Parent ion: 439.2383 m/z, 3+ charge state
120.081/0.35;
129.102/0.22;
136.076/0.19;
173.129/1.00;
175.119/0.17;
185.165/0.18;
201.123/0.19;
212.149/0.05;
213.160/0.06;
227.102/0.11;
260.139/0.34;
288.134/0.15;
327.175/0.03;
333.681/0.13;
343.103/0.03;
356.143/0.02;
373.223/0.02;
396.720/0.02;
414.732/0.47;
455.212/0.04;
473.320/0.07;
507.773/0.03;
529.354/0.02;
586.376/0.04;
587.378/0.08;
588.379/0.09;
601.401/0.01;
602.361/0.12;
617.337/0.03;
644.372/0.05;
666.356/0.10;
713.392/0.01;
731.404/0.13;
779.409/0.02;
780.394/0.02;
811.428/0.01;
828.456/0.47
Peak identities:
m/z 175.119: y1
m/z 473.320: y4
m/z 602.361: y5
m/z 731.404: y6
m/z 828.456: y7
m/z 414.732: y7^2
m/z 507.773: y8^2
m/z 201.123: b2
m/z 713.392: y6-H2O
m/z 811.428: y7-NH3
m/z 173.129: a2
m/z 227.102: internal-PE
m/z 260.139: internal-TW-CO
m/z 288.134: internal-TW
m/z 356.143: internal-PEE
Sequence: TVTWPEEGKLR
Chance of being right: 99%
Could also be: none
Mods: none; Bond coverage: 7 of 10; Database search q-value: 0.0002

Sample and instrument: Species: Mus musculus. Sample conditions: material: nuclear extract; extract: GFP-trap immunoprecipitate. Enzyme used for proteolysis: trypsin. How were the spectra acquired? On Q Exactive HF-X, using HCD.